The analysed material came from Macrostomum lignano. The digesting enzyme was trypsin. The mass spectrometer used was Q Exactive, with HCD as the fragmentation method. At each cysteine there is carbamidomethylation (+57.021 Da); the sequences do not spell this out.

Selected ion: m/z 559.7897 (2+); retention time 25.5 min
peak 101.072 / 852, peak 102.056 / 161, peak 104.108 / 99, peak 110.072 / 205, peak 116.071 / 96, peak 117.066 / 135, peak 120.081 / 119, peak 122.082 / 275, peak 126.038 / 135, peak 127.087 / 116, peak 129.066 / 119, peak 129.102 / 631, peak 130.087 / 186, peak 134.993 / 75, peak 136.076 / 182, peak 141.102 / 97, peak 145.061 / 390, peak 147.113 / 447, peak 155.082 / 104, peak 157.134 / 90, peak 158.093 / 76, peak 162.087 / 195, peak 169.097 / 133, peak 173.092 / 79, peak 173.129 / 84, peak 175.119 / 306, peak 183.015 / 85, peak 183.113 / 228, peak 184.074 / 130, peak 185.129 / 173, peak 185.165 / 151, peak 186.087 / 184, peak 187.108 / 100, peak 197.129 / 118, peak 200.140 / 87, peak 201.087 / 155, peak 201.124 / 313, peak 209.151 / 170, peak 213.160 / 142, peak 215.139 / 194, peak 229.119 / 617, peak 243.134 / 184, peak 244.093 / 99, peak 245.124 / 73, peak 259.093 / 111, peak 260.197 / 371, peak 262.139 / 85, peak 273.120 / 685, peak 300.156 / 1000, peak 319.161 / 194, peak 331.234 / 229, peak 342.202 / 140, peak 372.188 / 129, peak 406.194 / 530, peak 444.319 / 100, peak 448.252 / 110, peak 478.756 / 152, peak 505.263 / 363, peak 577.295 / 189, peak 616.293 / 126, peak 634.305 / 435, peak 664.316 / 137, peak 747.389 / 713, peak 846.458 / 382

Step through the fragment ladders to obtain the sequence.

Neutral mass 1117.565 Da (precursor m/z 559.7897, 2+).

Here is the y series, read from the C-terminus and starting from water plus a proton (19.018):
y1 147.113: +128.095 = K
y2 262.139: +115.026 = D
y3 319.161: +57.022 = G
y4 406.194: +87.033 = S
y5 505.263: +99.069 = V
y6 634.305: +129.042 = E
y7 747.389: +113.084 = L/I
y8 846.458: +99.069 = V
From the final y ion to the full peptide (MH+): 272.11 = a gap (residues unknown)

b ions: N-terminus first, starting mass one proton (1.007):
b2 145.061: +144.054 = perhaps G + S (order unknown)
b3 273.120: +128.059 = Q
b4 372.188: +99.068 = V

These singly charged ions give only part of the sequence: <gap 144.054>QVLEVSGDK. Leu and Ile weigh the same, so both are written L.

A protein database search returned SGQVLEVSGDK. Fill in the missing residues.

SG weighs 144.053, for the gap of 144.054.
Calculated mass 1117.562 Da; observed 1117.565 Da.

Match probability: 99%
Fragment annotation: 101.072: imm(Q), 747.389: y(7), 273.120: b(3), 129.102: y(1)-H2O, 406.194: y(4), 147.113: y(1), 634.305: y(6), 145.061: b(2), 846.458: y(8), 505.263: y(5), 319.161: y(3), 130.087: y(1)-NH3, 102.056: imm(E), 478.756: y(9)-H2O^2, 342.202: int. VLE, 117.066: a(2), 372.188: b(4), 616.293: y(6)-H2O, 262.139: y(2), 245.124: a(3)